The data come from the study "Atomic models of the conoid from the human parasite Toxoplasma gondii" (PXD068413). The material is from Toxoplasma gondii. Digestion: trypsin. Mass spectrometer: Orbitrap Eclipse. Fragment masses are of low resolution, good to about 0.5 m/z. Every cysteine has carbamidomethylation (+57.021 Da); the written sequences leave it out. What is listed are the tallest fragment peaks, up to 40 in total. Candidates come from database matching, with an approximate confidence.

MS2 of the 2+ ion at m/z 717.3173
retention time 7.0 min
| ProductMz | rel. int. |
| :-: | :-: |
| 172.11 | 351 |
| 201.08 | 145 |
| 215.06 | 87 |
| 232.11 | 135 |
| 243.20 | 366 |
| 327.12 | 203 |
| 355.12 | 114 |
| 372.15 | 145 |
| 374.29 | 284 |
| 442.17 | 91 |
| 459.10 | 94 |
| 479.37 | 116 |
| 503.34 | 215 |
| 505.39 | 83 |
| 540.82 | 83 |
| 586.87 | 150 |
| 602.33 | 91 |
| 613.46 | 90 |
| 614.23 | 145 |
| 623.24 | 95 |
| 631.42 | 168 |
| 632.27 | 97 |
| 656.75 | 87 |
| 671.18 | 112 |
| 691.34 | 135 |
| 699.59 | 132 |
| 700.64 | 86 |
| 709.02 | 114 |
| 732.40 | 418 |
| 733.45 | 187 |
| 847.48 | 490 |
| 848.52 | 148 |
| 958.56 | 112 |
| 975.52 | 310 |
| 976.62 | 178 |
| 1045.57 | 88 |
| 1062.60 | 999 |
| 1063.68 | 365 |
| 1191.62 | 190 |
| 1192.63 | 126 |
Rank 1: GNAESQDTQEAAGR
Assignment confidence: firm
Modified residues: none
Chemical formula: C54H88N20O26
Monoisotopic mass: 1432.6179 Da
Error: +1.5 ppm
Intensity explained: 76%
Order not fixed by the main ion series: G1-N2, G13-R14
Assignments: y2 232.11, y4 374.29, y5 503.34, y6 631.42, y7 732.40, y8 847.48, y9 975.52, y10 1062.60, y11 1191.62, b2 172.11, b3 243.20, b4 372.15, y6-H2O 613.46, y9-NH3 958.56, y9-H2O²⁺ 479.37, y10-NH3 1045.57, b4-NH3 355.12, b5-NH3 442.17, a3 or y2-NH3 215.06, y7 13C 733.45, y8 13C 848.52, y9 13C 976.62, y10 13C 1063.68, y11 13C 1192.63